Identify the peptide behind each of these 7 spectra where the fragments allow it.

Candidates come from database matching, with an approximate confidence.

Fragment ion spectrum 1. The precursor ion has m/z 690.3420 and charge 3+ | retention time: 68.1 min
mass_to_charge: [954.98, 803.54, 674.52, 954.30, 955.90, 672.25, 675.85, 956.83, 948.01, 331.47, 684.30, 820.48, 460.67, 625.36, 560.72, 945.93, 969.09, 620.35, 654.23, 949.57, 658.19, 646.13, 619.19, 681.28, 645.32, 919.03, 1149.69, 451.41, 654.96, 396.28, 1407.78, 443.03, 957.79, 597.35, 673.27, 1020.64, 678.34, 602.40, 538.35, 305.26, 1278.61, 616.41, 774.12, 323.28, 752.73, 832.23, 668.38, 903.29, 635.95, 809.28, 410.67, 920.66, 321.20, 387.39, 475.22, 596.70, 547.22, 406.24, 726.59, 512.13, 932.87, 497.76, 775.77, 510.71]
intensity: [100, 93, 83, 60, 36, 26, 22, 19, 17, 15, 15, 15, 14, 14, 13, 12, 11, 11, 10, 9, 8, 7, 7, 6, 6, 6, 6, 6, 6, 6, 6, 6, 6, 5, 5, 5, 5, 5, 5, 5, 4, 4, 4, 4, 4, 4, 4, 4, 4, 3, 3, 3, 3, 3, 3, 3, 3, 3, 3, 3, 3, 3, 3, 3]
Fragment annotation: 396.28: y5++, 920.66: y6 +E, 560.72: y8++ +AE, 625.36: y9++ +E, 406.24: b1 +(tmtpro)-T, 620.35: b3 +LT, 820.48: b5 +AE, 949.57: b6 +E, 1020.64: b7 +A, 1149.69: b8 +E, 1278.61: b9 +E, 1407.78: b10 +E, 948.01: b13++ +W(ox)ER, 645.32: y4-NH3, 602.40: b3-H2O, 331.47: y2 or y4++, 460.67: y6++ or y10+++, 684.30: parent-H2O+++
Proposed peptide: (tmtpro)-TLTAEEAEEEW(ox)ERR [50%]

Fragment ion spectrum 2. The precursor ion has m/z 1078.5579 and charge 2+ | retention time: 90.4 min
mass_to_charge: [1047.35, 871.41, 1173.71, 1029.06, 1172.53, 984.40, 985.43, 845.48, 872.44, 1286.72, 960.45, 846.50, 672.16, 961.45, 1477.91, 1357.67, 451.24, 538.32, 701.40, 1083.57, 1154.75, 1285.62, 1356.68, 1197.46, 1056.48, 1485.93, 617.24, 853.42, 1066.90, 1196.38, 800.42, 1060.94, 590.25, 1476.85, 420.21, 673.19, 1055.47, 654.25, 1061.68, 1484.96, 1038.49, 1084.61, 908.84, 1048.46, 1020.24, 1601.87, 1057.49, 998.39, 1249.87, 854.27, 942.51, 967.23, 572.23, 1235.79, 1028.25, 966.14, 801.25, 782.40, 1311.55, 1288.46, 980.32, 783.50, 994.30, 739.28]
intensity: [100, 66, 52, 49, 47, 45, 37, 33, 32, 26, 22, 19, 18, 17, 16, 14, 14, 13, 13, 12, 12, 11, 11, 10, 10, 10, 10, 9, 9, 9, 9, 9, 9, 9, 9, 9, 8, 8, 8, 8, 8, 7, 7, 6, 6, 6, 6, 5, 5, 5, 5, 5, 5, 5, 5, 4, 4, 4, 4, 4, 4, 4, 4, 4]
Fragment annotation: 451.24: y1 +K[+304.2071], 538.32: y2 +S, 701.40: y3 +Y, 845.48: y5 +GS, 960.45: y6 +D, 1172.53: y8 +VL, 1285.62: y9 +I, 1356.68: y10 +A, 1484.96: y11 +Q, 420.21: b1 +[+304.2071]-D, 672.16: b3 +C[+47.9847]T, 800.42: b4 +Q, 871.41: b5 +A, 984.40: b6 +I, 1083.57: b7 +V, 1196.38: b8 +L, 1311.55: b9 +D, 942.51: y6-H2O, 1056.48: y7-NH3, 654.25: b3-H2O, 782.40: b4-H2O, 853.42: b5-H2O, 967.23: b6-NH3, 1601.87: b12-NH3, 1055.47: y7-H2O or a7, 673.19: b3 isotope, 801.25: b4 isotope, 846.50: y5 isotope, 872.44: b5 isotope, 961.45: y6 isotope, 1057.49: y7-NH3 isotope, 1084.61: b7 isotope
Proposed peptide: [+304.2071]-DC[+47.9847]TQAIVLDGSYSK[+304.2071] [40%]

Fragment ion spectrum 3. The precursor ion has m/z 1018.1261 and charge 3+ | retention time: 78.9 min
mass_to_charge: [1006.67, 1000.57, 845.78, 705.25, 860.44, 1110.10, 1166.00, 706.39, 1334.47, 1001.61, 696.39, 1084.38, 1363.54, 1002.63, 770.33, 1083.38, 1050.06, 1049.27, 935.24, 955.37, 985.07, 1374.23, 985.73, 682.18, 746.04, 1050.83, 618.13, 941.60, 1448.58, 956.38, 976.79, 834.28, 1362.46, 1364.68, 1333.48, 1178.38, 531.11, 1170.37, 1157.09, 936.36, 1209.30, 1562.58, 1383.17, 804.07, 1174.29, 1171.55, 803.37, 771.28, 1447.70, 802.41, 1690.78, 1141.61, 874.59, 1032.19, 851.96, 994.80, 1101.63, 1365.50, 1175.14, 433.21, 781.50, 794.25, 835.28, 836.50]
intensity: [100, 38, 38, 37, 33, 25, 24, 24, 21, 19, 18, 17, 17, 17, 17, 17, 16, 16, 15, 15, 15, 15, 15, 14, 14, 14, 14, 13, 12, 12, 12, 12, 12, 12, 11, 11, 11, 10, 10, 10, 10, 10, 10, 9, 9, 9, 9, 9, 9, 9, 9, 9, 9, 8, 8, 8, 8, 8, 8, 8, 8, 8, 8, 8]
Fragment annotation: 531.11: y6, 618.13: y7 +S, 705.25: y8 +S, 834.28: y9 +E, 935.24: y10 +T, 1049.27: y11 +N, 1362.46: y14 +GQQ, 682.18: y14++, 746.04: y15++ +Q, 941.60: y18++ +YNN, 985.07: y19++ +S, 1141.61: y22++ +GQQ, 1084.38: b7, 1334.47: b9 +SY, 1448.58: b10 +N, 1562.58: b11 +N, 1690.78: b12 +Q, 845.78: b12++, 874.59: b13++ +G, 1110.10: b17++, 1174.29: b18++ +E, 835.28: y9 isotope, 936.36: y10 isotope
Proposed peptide: (tmtpro)-Q(deam)SSYGQQSYNNQGQQNTESSGGQGGR [25%]; or (tmtpro)-QSSYGQQ(deam)SYNNQGQQNTESSGGQGGR [20%]; or (tmtpro)-QSSYGQ(deam)QSYNNQGQQNTESSGGQGGR [15%]; or (tmtpro)-QSSYGQQSYNNQ(deam)GQQNTESSGGQGGR [10%]
The fragments leave the site open.

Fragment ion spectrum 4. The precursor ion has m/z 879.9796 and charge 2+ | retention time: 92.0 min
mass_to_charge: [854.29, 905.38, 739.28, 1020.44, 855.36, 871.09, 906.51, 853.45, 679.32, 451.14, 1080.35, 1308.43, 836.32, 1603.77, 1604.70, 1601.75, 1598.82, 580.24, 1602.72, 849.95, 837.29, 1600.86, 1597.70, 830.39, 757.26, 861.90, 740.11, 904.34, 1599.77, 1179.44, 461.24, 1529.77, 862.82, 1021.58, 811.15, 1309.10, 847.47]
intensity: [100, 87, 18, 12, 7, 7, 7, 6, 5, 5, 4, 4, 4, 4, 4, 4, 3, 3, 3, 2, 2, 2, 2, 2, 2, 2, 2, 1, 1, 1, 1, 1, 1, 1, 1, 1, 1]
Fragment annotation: 451.14: y1 +K(tmtpro), 580.24: y2 +Q(deam), 679.32: y3 +V, 905.38: y5 +PE, 1020.44: y6 +D, 461.24: b1 +(tmtpro)-R, 739.28: b3 +YD, 854.29: b4 +D, 1080.35: b6 +PE, 1179.44: b7 +V, 1308.43: b8 +Q(deam), 836.32: b4-H2O, 871.09: parent-H2O++, 740.11: b3 isotope, 855.36: b4 isotope, 906.51: y5 isotope, 1021.58: y6 isotope
Proposed peptide: (tmtpro)-RYDDPEVQ(deam)K(tmtpro) [99%]
Monoisotopic mass: 1757.9445 Da
Protein: Stress-70 protein, mitochondrial (Hspa9, P38647)
Order taken from the database: Y2-D3, P5-E6

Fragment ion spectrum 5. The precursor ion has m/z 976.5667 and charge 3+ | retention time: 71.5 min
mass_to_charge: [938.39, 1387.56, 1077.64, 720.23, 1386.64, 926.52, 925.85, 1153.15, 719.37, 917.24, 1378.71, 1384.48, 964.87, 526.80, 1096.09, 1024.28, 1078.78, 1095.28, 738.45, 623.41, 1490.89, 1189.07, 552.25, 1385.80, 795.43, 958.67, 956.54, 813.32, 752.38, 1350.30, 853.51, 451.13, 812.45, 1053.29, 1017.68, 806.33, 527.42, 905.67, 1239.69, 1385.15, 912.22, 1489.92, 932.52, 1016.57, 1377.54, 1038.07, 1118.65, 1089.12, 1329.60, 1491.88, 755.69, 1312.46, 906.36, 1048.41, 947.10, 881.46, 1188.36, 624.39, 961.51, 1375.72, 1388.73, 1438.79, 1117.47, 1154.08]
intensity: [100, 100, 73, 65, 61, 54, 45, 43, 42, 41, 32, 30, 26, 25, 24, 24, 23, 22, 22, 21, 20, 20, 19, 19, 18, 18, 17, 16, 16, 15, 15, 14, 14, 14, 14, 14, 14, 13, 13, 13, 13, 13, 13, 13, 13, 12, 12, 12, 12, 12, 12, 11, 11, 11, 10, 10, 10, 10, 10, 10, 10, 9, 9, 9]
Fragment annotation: 451.13: y1 +K(tmtpro), 552.25: y2 +T, 752.38: y4 +AE, 881.46: y5 +E, 1077.64: y7 +PV, 755.69: y8++ +K(tmtpro), 806.33: y9++ +T, 912.22: y11++ +VL, 1378.71: y17++, 938.39: y18+++ +G, 961.51: b6, 926.52: b12++, 1024.28: b14++ +PV, 1189.07: b17++ +EAE, 1239.69: b18++ +T, 917.24: b12-H2O++, 1048.41: b7 or y14++, 1089.12: b15++ or y15-H2O++, 1078.78: y7 isotope
Proposed peptide: DGQK(tmtpro)VESGVLTK(tmtpro)PVEAETK(tmtpro) [98%]
Monoisotopic mass: 2926.6797 Da
Order taken from the database: Q3-E6, S7-G8, V9-L10, P13-V14, A16-E17

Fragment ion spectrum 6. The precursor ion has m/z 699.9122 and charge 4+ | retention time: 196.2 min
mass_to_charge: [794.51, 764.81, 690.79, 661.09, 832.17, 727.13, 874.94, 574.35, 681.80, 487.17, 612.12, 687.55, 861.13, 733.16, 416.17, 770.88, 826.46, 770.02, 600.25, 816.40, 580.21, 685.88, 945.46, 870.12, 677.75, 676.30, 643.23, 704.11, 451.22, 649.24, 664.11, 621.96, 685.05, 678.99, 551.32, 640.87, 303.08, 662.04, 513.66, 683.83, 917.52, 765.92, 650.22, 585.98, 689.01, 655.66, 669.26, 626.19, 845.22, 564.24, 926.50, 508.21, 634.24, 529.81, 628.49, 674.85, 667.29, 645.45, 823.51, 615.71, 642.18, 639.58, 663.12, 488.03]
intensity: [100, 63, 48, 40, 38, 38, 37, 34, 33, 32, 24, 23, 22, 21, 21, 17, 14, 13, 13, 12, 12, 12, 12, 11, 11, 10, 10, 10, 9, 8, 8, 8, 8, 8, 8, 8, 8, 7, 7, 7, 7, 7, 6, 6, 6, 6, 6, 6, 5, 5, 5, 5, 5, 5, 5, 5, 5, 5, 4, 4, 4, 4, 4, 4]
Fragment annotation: 303.08: y2 +QR, 416.17: y3 +L, 487.17: y4 +A, 600.25: y5 +L, 816.40: y7 +ES, 945.46: y8 +E, 628.49: b3 +(tmtpro)-LLP, 770.02: b11++, 870.12: b13++ +LS, 926.50: b14++ +I, 661.09: b15+++ +E, 733.16: b17+++ +ES, 770.88: b18+++ +L, 794.51: b19+++ +A, 832.17: b20+++ +L, 874.94: b21+++ +Q, 861.13: b13-H2O++, 488.03: y4 isotope
Proposed peptide: (tmtpro)-LLPLHHLPAQ(deam)LLSIEESLALQR [85%]
Monoisotopic mass: 2795.6234 Da
Protein: DNA-directed RNA polymerase II subunit GRINL1A (Polr2m, Q6P6I6)
Order taken from the database: L1-P3, L4-L11, L12-S13, E16-S17

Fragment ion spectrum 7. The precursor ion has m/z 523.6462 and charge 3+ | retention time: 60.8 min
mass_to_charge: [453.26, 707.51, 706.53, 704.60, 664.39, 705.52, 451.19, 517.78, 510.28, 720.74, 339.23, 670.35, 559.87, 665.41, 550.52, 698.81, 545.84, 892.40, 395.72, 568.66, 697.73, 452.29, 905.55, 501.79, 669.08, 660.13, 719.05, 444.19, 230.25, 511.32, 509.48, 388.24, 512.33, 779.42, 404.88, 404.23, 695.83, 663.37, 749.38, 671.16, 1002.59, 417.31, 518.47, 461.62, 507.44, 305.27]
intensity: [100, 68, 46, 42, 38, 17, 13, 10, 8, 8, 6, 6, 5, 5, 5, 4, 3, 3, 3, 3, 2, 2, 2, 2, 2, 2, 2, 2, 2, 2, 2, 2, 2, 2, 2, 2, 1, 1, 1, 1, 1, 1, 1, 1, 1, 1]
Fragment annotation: 451.19: y1 +K(tmtpro), 550.52: y2 +V, 664.39: y3 +N, 892.40: y5 +ID, 339.23: b3++ +(tmtpro)-RSE, 395.72: b4++ +I, 905.55: b5 +D, 453.26: b5++, 510.28: b6++ +N, 559.87: b7++ +V, 545.84: y7-H2O++, 517.78: parent-H2O+++, 452.29: y1 isotope, 665.41: y3 isotope
Proposed peptide: (tmtpro)-RSEIDNVK(tmtpro) [99%]
Monoisotopic mass: 1567.9179 Da
Peptide ends: one end was not made by the enzyme
Order taken from the database: R1-E3

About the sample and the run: Material from Mus musculus was analysed. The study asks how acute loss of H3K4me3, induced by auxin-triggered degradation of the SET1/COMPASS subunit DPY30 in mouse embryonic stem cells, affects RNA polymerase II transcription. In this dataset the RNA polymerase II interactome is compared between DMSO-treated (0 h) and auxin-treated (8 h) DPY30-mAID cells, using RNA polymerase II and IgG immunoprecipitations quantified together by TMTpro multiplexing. Sample details: strain: E14 embryonic stem cells, DPY30-mAID; material: cells; extract: immunoprecipitate; mixed conditions: vehicle (DMSO) 0 h and auxin 8 h; anti-RNA polymerase II and IgG control pull-downs. Proteins were digested with trypsin. The fragmentation method was CID, and the measurements were made on Orbitrap Fusion Lumos. Expect fragment mass errors of up to 0.5 m/z.